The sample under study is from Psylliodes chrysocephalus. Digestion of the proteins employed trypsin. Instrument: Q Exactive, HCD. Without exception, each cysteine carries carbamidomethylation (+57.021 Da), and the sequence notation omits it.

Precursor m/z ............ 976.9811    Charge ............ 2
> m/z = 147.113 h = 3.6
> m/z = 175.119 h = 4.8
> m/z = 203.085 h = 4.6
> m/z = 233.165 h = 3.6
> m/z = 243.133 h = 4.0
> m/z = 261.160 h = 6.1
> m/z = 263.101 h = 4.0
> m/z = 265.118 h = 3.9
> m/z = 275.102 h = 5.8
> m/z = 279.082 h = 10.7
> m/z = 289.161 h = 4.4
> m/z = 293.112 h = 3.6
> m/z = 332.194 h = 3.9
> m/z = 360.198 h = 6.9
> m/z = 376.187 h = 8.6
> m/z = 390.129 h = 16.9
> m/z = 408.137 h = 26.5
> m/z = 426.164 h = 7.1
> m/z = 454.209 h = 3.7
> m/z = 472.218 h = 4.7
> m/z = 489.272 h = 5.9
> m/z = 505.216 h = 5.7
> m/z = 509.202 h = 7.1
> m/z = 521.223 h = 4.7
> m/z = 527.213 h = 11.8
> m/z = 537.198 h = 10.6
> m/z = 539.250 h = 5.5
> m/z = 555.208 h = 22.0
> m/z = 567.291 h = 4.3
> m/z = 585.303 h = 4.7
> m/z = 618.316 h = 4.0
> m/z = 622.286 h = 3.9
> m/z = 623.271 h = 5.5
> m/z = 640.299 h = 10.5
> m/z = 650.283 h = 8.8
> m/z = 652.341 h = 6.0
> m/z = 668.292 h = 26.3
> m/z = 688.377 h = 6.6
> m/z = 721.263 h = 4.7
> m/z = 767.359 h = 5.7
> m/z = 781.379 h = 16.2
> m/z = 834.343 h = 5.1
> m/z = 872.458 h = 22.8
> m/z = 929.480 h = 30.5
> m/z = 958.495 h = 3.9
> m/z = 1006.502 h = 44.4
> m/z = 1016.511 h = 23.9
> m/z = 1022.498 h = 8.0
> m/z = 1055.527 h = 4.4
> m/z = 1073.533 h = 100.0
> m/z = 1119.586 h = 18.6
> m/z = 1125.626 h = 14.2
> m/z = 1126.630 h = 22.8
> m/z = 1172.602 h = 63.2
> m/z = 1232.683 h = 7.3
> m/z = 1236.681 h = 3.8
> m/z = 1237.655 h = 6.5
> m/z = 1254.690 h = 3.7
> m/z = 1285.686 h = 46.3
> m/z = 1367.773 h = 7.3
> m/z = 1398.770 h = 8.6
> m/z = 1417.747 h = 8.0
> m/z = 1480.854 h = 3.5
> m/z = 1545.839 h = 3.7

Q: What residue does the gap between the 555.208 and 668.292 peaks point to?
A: A gap of 113.084 fits leucine or isoleucine (L/I), residue mass 113.084.

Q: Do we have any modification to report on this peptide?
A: No modification to report.

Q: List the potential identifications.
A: EYDFIIVGSGPSGSALANR, fairly confident, 90%

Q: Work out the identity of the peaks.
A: 1073.53 y12; 1172.60 y13; 1285.69 y14; 929.48 y10; 408.14 b3; 668.29 b5; 1016.51 y11; 872.46 y9; 555.21 b4; 390.13 b3-18; 781.38 b6; 527.21 a4; 537.20 b4-18; 640.30 a5; 650.28 b5-18; 376.19 internal DFI; 1398.77 y15; 426.16 internal YDF; 360.20 y3; 688.38 y7; 261.16 internal FI; 489.27 internal DFII; 275.10 b2-18; 539.25 internal YDFI; 175.12 y1; 289.16 y2; 1055.53 y12-18; 263.10 internal DF; 265.12 a2; 1545.84 y16; 293.11 b2; 233.17 internal FI-28

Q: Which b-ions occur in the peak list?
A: b2, b3, b4, b5 and b6.

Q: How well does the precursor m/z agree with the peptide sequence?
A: A theoretical m/z of 976.9893 puts the error at -8.3 ppm.